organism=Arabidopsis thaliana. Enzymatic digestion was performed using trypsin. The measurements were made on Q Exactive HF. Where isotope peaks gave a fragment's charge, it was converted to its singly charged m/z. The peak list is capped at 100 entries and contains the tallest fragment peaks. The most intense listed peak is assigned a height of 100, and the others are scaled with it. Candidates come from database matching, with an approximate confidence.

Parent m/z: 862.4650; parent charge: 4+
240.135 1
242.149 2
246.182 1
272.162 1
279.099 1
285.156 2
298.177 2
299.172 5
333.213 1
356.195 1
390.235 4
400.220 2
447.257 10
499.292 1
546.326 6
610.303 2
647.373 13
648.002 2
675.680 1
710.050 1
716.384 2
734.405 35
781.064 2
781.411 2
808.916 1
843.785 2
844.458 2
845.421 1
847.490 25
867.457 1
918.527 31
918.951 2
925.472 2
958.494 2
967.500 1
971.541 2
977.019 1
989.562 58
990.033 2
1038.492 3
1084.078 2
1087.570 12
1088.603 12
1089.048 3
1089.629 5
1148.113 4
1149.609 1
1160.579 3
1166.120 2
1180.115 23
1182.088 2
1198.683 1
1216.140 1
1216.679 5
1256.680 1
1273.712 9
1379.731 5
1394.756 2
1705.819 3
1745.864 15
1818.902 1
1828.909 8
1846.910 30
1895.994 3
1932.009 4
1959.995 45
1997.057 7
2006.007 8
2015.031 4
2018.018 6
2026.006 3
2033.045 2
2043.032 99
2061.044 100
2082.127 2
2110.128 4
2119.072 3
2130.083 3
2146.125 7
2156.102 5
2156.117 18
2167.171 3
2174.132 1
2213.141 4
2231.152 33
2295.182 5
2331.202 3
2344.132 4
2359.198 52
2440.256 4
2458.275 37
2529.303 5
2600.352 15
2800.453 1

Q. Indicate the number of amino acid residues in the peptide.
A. 33 residues in total.

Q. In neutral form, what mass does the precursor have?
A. Neutral mass: 3445.831 Da; formula: (m/z − 1.00728) × 4.

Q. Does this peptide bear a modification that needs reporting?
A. Yes. On the peptide: oxidation on M1.

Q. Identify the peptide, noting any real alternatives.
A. M(ox)VEEYRRPVVNLGGETLTIGQVAAISTVGGSVK
ID confidence: 98%

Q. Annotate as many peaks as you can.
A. y2 +VK (246.182) | y3 +S (333.213) | y4 +G (390.235) | y5 +G (447.257) | y6 +V (546.326) | y7 +T (647.373) | y8 +S (734.405) | y9 +I (847.490) | y10 +A (918.527) | y11 +A (989.562) | y14 +GQV (1273.712) | b14^2 (808.916) | b15 +E (1745.864) | b16 +T (1846.910) | b17 +L (1959.995) | b18 +T (2061.044) | b19 +I (2174.132) | b19^2 (1087.570) | b20 +G (2231.152) | b21 +Q (2359.198) | b21^2 (1180.115) | b22 +V (2458.275) | b23 +A (2529.303) | b23^3 (843.785) | b24 +A (2600.352) | b24^3 (867.457) | b26 +IS (2800.453) | y13-H2O (1198.683) | y14-NH3 (1256.680) | b16-H2O (1828.909) | b17-CH4SO (1895.994) | b18-CH4SO (1997.057) | b18-H2O (2043.032) | b19-CH4SO (2110.128) | b19-H2O (2156.117) | b20-H2O (2213.141) | b22-H2O (2440.256) | a17 (1932.009) | a18 (2033.045) | a19 (2146.125) | a21 (2331.202) | precursor^3 (1149.609) | internal-VAA (242.149) | internal-TIG (272.162) | internal-NLG (285.156) | internal-IGQ (299.172) | internal-GQVA (356.195) | internal-TIGQ (400.220)

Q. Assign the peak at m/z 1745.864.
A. m/z 1745.864 corresponds to b15, i.e. the first 15 residues (MVEEYRRPVVNLGGE), charge 1+.